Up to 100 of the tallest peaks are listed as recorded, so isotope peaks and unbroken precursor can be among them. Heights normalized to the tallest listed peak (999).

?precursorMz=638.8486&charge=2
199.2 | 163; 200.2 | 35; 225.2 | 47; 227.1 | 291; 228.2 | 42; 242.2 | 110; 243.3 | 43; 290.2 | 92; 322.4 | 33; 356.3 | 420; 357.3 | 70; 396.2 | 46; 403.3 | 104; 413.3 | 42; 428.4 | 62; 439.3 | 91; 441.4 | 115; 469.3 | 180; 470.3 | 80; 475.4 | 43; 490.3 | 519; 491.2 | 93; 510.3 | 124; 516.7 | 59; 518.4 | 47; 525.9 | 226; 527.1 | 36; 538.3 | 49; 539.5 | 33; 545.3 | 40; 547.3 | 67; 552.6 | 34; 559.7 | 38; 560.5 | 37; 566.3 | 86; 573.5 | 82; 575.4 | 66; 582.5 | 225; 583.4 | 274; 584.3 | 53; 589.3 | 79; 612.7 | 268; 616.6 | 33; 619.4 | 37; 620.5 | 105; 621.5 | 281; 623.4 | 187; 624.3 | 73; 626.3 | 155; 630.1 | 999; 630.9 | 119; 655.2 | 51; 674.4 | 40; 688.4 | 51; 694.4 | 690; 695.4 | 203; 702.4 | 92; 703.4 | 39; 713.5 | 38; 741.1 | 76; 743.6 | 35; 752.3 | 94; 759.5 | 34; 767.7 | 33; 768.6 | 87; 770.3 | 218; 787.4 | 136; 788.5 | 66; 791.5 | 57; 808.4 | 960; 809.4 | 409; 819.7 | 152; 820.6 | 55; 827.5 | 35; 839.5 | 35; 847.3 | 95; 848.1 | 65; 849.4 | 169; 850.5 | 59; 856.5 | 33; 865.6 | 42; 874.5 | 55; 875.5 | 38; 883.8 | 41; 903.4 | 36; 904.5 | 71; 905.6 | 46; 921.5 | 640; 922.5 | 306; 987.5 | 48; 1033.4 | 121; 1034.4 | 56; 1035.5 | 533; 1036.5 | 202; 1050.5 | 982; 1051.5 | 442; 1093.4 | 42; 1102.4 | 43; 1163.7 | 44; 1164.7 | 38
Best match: ILEINGFSLDR [near certain]
Error: +0.3 ppm; Bond coverage: 8 of 10; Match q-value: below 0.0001; Residues whose order the peaks leave open: G6-F7, D10-R11
Peak identities: 199.2 is a2, 227.1 is b2, 290.2 is y2, 356.3 is b3, 357.3 is b3 iso1, 403.3 is y3, 441.4 is a4, 469.3 is b4, 490.3 is y4, 491.2 is y4 iso1, 525.9 is y9²⁺, 566.3 is b5-NH3, 573.5 is y10-H2O²⁺, 582.5 is y10²⁺, 583.4 is b5, 584.3 is b5 iso1, 619.4 is y5-H2O, 623.4 is b6-NH3, 624.3 is b6-NH3 iso1, 630.1 is p-H2O²⁺, 694.4 is y6, 695.4 is y6 iso1, 787.4 is b7, 788.5 is b7 iso1, 791.5 is y7-NH3, 808.4 is y7, 809.4 is y7 iso1, 856.5 is b8-H2O, 874.5 is b8, 875.5 is b8 iso1, 903.4 is y8-H2O, 904.5 is y8-NH3, 905.6 is y8-NH3 iso1, 921.5 is y8, 922.5 is y8 iso1, 987.5 is b9, 1050.5 is y9, 1051.5 is y9 iso1, 1163.7 is y10, 1164.7 is y10 iso1

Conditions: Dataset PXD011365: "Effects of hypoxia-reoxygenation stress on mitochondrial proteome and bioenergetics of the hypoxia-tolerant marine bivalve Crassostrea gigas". Material from Magallana gigas was analysed. Sample details: material: gill mitochondria; extract: phosphoprotein-enriched mitochondrial proteins. Digest: trypsin. Low-resolution MS/MS; allow 0.5 m/z on fragment masses.